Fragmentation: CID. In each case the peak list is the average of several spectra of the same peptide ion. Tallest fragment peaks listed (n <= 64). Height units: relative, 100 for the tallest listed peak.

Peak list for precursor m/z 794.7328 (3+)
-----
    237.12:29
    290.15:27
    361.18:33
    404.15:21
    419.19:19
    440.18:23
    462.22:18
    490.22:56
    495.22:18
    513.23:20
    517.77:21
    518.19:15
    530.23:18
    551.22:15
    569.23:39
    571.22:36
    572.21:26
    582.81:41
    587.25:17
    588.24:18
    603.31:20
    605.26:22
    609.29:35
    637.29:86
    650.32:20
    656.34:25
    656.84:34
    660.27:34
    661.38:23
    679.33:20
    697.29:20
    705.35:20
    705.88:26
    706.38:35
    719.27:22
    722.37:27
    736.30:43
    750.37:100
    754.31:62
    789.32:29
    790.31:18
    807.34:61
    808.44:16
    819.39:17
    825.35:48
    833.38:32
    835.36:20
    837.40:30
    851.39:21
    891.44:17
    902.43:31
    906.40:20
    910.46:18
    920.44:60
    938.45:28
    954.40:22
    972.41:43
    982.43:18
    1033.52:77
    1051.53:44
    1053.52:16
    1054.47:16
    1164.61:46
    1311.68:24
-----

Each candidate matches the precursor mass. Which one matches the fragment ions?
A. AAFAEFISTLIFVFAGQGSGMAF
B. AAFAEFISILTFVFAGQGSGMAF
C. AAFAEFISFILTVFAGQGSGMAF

Option A, AAFAEFISTLIFVFAGQGSGMAF.

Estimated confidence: 99%
Peak labels: 237.12: y2; 569.23: y6; 697.29: y7; 754.31: y8; 825.35: y9; 972.41: y10; 290.15: b3; 361.18: b4; 490.22: b5; 637.29: b6; 750.37: b7; 837.40: b8; 938.45: b9; 1051.53: b10; 1164.61: b11; 1311.68: b12; 551.22: y6-H2O; 736.30: y8-H2O; 807.34: y9-H2O; 954.40: y10-H2O; 819.39: b8-H2O; 920.44: b9-H2O; 1033.52: b10-H2O; 462.22: a5; 609.29: a6; 722.37: a7; 910.46: a9; 419.19: int(AFAE); 495.22: int(FAEF)